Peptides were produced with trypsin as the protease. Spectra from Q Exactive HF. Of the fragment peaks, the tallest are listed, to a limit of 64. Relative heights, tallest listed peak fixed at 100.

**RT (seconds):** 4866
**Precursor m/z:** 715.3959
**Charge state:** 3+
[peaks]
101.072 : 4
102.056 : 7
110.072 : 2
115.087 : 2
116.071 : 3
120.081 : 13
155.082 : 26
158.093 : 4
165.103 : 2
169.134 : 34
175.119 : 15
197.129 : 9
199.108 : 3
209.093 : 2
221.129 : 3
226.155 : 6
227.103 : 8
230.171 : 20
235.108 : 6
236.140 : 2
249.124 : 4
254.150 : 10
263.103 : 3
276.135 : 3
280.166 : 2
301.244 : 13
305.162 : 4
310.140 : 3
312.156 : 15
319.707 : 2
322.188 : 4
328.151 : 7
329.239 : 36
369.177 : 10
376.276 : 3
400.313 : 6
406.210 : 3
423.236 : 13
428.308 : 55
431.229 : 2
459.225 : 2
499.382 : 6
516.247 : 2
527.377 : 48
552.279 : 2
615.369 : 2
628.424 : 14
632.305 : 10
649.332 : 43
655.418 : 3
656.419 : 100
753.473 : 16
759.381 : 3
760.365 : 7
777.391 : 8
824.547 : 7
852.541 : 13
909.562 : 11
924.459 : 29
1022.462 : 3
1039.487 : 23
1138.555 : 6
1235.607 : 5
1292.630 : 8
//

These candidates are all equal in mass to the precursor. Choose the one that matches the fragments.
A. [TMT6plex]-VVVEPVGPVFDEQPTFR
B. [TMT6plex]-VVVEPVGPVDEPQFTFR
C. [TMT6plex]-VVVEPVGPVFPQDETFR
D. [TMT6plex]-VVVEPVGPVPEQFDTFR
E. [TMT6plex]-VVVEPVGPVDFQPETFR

E, which is [TMT6plex]-VVVEPVGPVDFQPETFR.

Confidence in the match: 99%
Marked peaks: 101.07 -> Q immonium; 102.06 -> E immonium; 120.08 -> F immonium; 155.08 -> internal GP; 158.09 -> y1-NH3; 169.13 -> internal PV-CO; 175.12 -> y1; 197.13 -> internal PV; 199.11 -> internal EP-CO; 209.09 -> internal EP-H2O; 221.13 -> internal TF-CO; 227.10 -> internal EP; 230.17 -> tag ion; 235.11 -> internal DF-CO; 249.12 -> internal TF; 254.15 -> internal PVG; 263.10 -> internal DF; 276.14 -> internal FQ; 301.24 -> a1; 305.16 -> y2-NH3; 310.14 -> internal PET-H2O; 312.16 -> internal PVD; 322.19 -> y2; 328.15 -> internal PET; 329.24 -> b1; 369.18 -> internal GPVD; 400.31 -> a2; 406.21 -> y3-NH3; 423.24 -> y3; 428.31 -> b2; 459.23 -> internal PVDF; 499.38 -> a3; 527.38 -> b3; 552.28 -> y4; 628.42 -> a4; 632.31 -> y5-NH3; 649.33 -> y5; 656.42 -> b4; 753.47 -> b5; 759.38 -> y6-H2O; 760.37 -> y6-NH3; 777.39 -> y6; 824.55 -> a6; 852.54 -> b6; 909.56 -> b7; 924.46 -> y7; 1022.46 -> y8-NH3; 1039.49 -> y8; 1138.56 -> y9; 1235.61 -> y10; 1292.63 -> y11